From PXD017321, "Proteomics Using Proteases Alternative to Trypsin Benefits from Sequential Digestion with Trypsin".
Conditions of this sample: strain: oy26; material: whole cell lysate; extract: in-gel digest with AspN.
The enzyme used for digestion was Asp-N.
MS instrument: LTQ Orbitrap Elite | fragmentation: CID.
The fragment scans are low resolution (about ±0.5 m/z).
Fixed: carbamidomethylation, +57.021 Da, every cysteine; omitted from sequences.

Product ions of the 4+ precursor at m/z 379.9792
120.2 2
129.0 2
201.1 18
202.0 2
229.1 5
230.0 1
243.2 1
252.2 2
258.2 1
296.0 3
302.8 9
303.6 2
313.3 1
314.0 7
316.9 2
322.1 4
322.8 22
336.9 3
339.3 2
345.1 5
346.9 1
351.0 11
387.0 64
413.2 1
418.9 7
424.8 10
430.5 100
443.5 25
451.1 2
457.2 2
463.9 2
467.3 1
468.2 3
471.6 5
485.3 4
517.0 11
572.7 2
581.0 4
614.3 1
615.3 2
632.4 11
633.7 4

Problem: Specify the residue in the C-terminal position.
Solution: K, lysine.

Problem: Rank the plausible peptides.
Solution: DIKQFLEIARRK
Reliability: 0.99

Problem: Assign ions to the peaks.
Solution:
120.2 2 unassigned
129.0 2 y(1)-H2O
201.1 18 a(2)
202.0 2 unassigned
229.1 5 b(2)
230.0 1 unassigned
243.2 1 unassigned
252.2 2 unassigned
258.2 1 unassigned
296.0 3 y(7)³⁺
302.8 9 unassigned
303.6 2 unassigned
313.3 1 unassigned
314.0 7 unassigned
316.9 2 unassigned
322.1 4 unassigned
322.8 22 unassigned
336.9 3 unassigned
339.3 2 unassigned
345.1 5 y(8)³⁺
346.9 1 unassigned
351.0 11 unassigned
387.0 64 y(6)²⁺
413.2 1 unassigned
418.9 7 unassigned
424.8 10 unassigned
430.5 100 y(10)³⁺
443.5 25 y(7)²⁺
451.1 2 unassigned
457.2 2 unassigned
463.9 2 unassigned
467.3 1 unassigned
468.2 3 unassigned
471.6 5 unassigned
485.3 4 b(4)
517.0 11 y(8)²⁺
572.7 2 unassigned
581.0 4 y(9)²⁺
614.3 1 unassigned
615.3 2 unassigned
632.4 11 b(5)
633.7 4 unassigned

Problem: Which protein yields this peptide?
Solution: Large ribosomal subunit protein eL38A (rpl3801, Q9USR7), residues 7 to 18.